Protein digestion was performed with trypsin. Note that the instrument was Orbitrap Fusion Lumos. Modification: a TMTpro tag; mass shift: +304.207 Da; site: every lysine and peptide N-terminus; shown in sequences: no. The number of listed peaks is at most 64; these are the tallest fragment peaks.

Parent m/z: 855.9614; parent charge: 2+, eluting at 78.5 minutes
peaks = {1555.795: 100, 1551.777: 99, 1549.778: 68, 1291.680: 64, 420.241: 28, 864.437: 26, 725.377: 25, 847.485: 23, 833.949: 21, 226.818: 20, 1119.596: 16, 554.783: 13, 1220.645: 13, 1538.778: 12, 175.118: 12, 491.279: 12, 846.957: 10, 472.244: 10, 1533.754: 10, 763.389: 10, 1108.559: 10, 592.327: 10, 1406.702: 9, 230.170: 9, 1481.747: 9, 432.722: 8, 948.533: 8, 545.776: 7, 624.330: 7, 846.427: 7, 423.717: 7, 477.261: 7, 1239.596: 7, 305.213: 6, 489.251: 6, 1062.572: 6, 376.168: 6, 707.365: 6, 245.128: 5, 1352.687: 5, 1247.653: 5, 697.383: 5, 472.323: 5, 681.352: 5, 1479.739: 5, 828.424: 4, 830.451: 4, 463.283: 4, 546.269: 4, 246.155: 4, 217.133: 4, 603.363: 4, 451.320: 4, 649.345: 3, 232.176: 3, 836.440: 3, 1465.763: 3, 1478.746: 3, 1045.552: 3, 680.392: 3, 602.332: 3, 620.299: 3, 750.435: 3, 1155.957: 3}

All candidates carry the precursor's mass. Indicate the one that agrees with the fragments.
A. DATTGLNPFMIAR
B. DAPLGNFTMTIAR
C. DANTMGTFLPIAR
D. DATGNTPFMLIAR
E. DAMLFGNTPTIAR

D

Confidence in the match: 99%
Peak assignments: y1+ 175.118, y2+ 246.155, y4+ 472.323, y5+ 603.363, y6+ 750.435, y7+ 847.485, y8+ 948.533, y9+ 1062.572, y10+ 1119.596, y11+ 1220.645, y12+ 1291.680, b1+ 420.241, b2+ 491.279, b3+ 592.327, b4+ 649.345, b5+ 763.389, b6+ 864.437, b8+ 1108.559, b9+ 1239.596, b10+ 1352.687, b11+ 1465.763, y7-NH3+ 830.451, y9-NH3+ 1045.552, b6-H2O+ 846.427, a2+ 463.283, a6+ 836.440, prec-H2O++ 846.957, PFM internal 376.168, PFML internal 489.251, PFMLI internal 602.332, cleaved tag 305.213